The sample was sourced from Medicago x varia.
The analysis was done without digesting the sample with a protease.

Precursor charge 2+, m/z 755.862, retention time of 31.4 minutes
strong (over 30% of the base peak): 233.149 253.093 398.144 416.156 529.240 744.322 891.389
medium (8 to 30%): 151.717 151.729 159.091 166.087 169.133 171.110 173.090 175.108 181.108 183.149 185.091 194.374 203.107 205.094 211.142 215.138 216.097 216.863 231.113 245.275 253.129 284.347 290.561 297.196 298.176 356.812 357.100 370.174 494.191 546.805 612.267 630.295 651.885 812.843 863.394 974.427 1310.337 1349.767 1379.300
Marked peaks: 233.149 -> y2 +TL, 253.093 -> b2 +HD, 416.156 -> b3 +Y, 529.240 -> b4 +L, 744.322 -> b7 +TGG, 891.389 -> b8 +F, 215.138 -> y2-H2O, 398.144 -> b3-H2O, 974.427 -> b9-H2O, 173.090 -> internal TA, 216.097 -> internal NT
Best candidate: HDYLTGGFTANTTL (secure, 99%)
Modified residues: none
Theoretical neutral mass: 1509.7100 Da
Cleavages seen: 6 of 13
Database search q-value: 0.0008
Neutral mass: 1509.709 Da
Order not fixed by the main ion series: H1-D2, T5-G7, T9-T12, T13-L14